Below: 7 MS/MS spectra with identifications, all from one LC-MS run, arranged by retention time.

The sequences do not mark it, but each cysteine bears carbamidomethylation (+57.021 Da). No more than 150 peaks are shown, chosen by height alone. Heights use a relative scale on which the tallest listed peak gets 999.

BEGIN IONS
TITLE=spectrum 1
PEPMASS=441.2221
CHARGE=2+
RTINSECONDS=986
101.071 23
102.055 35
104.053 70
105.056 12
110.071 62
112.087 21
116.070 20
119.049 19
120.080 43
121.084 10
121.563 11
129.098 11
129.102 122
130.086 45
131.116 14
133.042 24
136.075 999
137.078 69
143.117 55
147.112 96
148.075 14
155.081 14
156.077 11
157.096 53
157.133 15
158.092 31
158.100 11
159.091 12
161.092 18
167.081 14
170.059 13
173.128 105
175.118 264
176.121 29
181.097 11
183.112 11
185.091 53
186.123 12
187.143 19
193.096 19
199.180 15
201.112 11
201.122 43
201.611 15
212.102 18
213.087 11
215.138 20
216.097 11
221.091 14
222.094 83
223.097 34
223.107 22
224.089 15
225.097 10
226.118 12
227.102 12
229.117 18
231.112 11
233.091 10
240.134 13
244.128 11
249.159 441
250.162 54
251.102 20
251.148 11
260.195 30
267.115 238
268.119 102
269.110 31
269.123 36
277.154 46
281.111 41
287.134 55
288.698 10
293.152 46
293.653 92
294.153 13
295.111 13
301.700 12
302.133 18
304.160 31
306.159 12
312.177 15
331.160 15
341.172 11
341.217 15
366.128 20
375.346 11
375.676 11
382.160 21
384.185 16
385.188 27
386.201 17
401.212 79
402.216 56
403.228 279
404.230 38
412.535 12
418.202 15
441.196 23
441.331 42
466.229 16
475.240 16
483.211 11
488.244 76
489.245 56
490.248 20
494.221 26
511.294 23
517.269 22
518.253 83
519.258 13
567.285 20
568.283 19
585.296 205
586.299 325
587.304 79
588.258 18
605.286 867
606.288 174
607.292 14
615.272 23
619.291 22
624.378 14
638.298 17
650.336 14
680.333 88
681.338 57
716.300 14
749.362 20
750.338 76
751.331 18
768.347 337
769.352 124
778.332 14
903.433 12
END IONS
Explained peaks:
y1	175.118
y2	304.160
y3	403.228
y4	518.253
y5	605.286
y6	768.347
b2	277.154
y1-NH3	158.092
y2-NH3	287.134
y3-NH3	386.201
y5-NH3	588.258
y6-H2O	750.338
y6-H2O 2+	375.676
a2	249.159
int(VE-CO)	201.122
int(YS-CO)	223.107
int(VE)	229.117
int(YS-H2O)	233.091
int(YS)	251.102
int(SDV)	302.133
int(YSD)	366.128
imm. E	102.055
imm. R-NH3	112.087
imm. Y	136.075
imm. Y 13C	137.078
y1 13C	176.121
a2 13C	250.162
y3 13C	404.230
y4 13C	519.258
y5 13C	606.288
y5 13C2	607.292
y6 13C	769.352
Match: LYSDVER, probability 0.99
Molecular formula: C38H60N10O14; Calculated monoisotopic mass: 880.4290 Da; From protein: phosphoethanolamine N-methyltransferase (LOC116291760, A0A6P8HIY7)

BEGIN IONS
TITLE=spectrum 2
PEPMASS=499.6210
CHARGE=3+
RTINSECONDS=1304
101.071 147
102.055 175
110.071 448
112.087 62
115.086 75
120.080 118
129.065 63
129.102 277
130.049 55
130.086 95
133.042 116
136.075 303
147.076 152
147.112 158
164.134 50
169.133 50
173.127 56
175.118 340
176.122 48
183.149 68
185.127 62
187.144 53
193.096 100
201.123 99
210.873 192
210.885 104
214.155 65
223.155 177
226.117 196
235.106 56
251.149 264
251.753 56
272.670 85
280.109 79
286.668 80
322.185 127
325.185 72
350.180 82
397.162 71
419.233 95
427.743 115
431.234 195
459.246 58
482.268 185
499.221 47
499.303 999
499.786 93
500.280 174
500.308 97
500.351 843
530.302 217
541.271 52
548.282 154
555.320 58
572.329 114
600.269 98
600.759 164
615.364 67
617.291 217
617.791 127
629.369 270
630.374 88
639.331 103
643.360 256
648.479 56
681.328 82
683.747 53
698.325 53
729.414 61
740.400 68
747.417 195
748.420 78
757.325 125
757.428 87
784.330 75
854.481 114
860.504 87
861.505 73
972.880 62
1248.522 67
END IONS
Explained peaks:
y1	175.118
y4	431.234
y5	530.302
y6	629.369
y7	757.428
y8	854.481
y8 2+	427.743
y11 2+	555.320
b2	251.149
b4	459.246
b5	572.329
b5 2+	286.668
b6	643.360
b6 2+	322.185
y7-NH3	740.400
y8-NH3 2+	419.233
a2	223.155
int(PQV)	325.185
imm. Q	101.071
imm. H	110.071
imm. R-NH3	112.087
y1 13C	176.122
y6 13C	630.374
Match: HIHALAPQVVNAAR, probability 0.99
Molecular formula: C66H109N23O17; Calculated monoisotopic mass: 1495.8372 Da; From protein: Catenin alpha-2-like (LOC116299831, A0A6P8IB19)

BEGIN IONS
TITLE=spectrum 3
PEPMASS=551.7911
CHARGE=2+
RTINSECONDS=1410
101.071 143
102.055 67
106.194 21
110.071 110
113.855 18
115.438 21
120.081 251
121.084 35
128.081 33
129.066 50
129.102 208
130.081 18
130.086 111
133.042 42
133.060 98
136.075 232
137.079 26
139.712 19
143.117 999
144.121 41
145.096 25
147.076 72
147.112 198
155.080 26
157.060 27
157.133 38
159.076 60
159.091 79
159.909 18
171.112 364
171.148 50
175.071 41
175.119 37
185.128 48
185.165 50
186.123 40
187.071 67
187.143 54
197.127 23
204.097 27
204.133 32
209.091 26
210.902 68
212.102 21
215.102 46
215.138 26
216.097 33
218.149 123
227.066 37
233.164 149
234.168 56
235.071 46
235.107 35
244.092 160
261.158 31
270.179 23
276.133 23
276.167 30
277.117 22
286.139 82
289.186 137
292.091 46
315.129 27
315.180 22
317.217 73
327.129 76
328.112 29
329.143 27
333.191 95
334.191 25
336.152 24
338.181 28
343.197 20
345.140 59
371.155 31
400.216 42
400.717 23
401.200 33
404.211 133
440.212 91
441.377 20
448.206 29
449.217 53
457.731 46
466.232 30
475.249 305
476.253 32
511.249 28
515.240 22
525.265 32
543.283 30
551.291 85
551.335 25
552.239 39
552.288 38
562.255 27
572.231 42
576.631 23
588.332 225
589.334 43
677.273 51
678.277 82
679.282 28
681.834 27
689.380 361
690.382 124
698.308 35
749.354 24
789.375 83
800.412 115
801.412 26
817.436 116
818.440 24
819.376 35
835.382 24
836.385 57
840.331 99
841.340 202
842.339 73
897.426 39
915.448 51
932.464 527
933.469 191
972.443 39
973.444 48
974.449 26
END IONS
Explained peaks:
y1	147.112
y2	218.149
y3	289.186
y4	404.211
y5	475.249
y6	588.332
y7	689.380
y8	817.436
y9	932.464
b2	171.112
b3	286.139
b5	515.240
y1-H2O	129.102
y1-NH3	130.086
y8-NH3	800.412
y8-H2O 2+	400.216
y9-H2O 2+	457.731
a2	143.117
int(IA-CO)	157.133
int(AD-CO)	159.076
int(IA)	185.128
int(AD)	187.071
int(TI-CO)	187.143
int(TI-H2O)	197.127
int(VD)	215.102
int(TI)	215.138
int(DQ-CO)	216.097
int(DQ)	244.092
int(DQT-H2O)	327.129
int(ADAA)	329.143
int(QTI)	343.197
int(DQT)	345.140
int(TIAD)	401.200
imm. Q	101.071
a2 13C	144.121
y8-H2O 2+ 13C	400.717
y5 13C	476.253
y6 13C	589.334
y7 13C	690.382
y8-NH3 13C	801.412
y8 13C	818.440
y9 13C	933.469
Match: AVDQTIADAAK, probability 0.99
Molecular formula: C46H79N13O18; Calculated monoisotopic mass: 1101.5666 Da; From protein: Universal stress protein A-like protein (LOC116304095, A0A6P8ITR2)

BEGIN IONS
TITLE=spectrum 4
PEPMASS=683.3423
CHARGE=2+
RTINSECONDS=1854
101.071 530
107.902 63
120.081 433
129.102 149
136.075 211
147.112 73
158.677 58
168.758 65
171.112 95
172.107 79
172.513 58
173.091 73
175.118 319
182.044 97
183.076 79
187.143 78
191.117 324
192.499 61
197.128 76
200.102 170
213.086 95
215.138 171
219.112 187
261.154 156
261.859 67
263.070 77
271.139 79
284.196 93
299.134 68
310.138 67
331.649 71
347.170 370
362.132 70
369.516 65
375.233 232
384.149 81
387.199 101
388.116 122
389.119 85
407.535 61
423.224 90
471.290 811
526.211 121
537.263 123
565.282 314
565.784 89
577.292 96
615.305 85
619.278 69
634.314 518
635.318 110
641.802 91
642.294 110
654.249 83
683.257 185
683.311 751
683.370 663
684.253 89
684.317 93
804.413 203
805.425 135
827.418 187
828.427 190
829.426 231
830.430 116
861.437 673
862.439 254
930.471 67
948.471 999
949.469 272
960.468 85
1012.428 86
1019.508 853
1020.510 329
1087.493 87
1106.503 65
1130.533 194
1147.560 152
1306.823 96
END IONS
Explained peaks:
y1	175.118
y3	375.233
y5	577.292
y6	634.314
y8	804.413
y9	861.437
y10	948.471
y11	1019.508
y12	1147.560
b2	219.112
b3	347.170
b7	619.278
y12-NH3	1130.533
y12-H2O 2+	565.282
a2	191.117
int(GI)	171.112
int(AQ-CO)	172.107
int(AQ)	200.102
int(AQA)	271.139
imm. Q	101.071
imm. F	120.081
y12-H2O 2+ 13C	565.784
y6 13C	635.318
y9 13C	862.439
y10 13C	949.469
y11 13C	1020.510
Match: FAQASGGIGSDSLR, probability 0.99
Molecular formula: C57H92N18O21; Calculated monoisotopic mass: 1364.6684 Da; From protein: Epsin-2-like (LOC116299297, A0A6P8ICZ3)

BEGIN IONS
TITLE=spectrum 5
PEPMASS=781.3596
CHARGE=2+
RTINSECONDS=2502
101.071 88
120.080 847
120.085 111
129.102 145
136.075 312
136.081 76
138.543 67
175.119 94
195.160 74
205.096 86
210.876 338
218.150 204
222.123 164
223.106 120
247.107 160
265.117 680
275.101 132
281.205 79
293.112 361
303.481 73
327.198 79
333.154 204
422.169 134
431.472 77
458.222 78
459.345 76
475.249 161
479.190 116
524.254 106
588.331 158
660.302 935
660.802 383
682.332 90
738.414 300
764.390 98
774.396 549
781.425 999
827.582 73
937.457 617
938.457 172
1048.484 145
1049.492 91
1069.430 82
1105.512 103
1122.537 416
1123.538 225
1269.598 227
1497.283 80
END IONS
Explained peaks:
y2	218.150
y4	475.249
y5	588.331
y7	774.396
y8	937.457
y10	1122.537
y11	1269.598
b2	293.112
y1-H2O	129.102
y4-NH3	458.222
y9-NH3	1048.484
y9-H2O 2+	524.254
y10-NH3	1105.512
b2-H2O	275.101
b3-H2O	422.169
b4-H2O	479.190
a2	265.117
int(FG)	205.096
int(FGQ)	333.154
imm. Q	101.071
imm. F	120.080
imm. Y	136.075
y8 13C	938.457
y9-NH3 13C	1049.492
y10 13C	1123.538
Match: EYFGQYGEIQEAK, probability 0.99
Molecular formula: C71H100N16O24; Calculated monoisotopic mass: 1560.7096 Da; From protein: Heterogeneous nuclear ribonucleoprotein A1-like (LOC116292888, A0A6P8HM69)

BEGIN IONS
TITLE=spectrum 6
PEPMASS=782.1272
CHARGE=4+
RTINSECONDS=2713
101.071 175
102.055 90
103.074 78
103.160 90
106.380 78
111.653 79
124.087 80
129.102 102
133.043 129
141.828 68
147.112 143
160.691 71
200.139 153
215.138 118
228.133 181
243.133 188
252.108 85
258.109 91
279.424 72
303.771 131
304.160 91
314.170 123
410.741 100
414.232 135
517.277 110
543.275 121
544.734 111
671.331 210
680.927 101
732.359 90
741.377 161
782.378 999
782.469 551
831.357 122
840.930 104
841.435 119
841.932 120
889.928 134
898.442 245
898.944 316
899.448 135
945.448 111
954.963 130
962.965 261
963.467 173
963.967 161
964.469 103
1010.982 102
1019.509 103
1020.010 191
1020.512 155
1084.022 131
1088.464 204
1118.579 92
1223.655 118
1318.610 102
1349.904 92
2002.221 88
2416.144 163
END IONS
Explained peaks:
y1	147.112
y10	1223.655
y14 2+	840.930
y15 2+	898.442
y16 2+	962.965
y17 2+	1019.509
y18 2+	1084.022
b4	414.232
b5	543.275
b6	671.331
b7	831.357
b9	1088.464
b9 2+	544.734
y1-H2O	129.102
y12-NH3 2+	732.359
y15-NH3 2+	889.928
y17-NH3 2+	1010.982
imm. Q	101.071
imm. E	102.055
imm. C(cam)	133.043
y14 2+ 13C	841.435
y14 2+ 13C2	841.932
y15 2+ 13C	898.944
y15 2+ 13C2	899.448
y16 2+ 13C	963.467
y16 2+ 13C2	963.967
y16 2+ 13C3	964.469
y17 2+ 13C	1020.010
y17 2+ 13C2	1020.512
Match: KGVEEQCQELEDSLQEEQNKVNHLNK, probability 0.90
Molecular formula: C128H209N39O50S; Calculated monoisotopic mass: 3124.4731 Da; From protein: Myosin heavy chain, striated muscle-like isoform X1 (LOC116299520, A0A6P8IE54)

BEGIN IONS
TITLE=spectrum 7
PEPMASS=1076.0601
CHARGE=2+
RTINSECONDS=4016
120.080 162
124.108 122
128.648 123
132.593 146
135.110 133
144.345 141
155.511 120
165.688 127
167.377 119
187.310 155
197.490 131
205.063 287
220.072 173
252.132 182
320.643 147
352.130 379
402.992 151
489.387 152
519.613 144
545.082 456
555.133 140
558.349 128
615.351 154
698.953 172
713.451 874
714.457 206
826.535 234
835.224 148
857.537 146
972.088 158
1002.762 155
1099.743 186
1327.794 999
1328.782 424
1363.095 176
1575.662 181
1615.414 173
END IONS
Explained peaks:
y7	713.451
y8	826.535
y12	1327.794
b2	205.063
b3	352.130
imm. F	120.080
y7 13C	714.457
Match: M[Oxidation]GFAGNTEPQYIIPTAIAIK, probability 0.90
Molecular formula: C98H155N23O29S; Calculated monoisotopic mass: 2150.1082 Da; From protein: Actin-related protein 3 (LOC116306201, A0A6P8J1Y2)

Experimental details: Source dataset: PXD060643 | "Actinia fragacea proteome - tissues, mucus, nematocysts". The sample was obtained from Actinia fragacea. Cleaved with trypsin. The spectra were recorded on Q Exactive HF.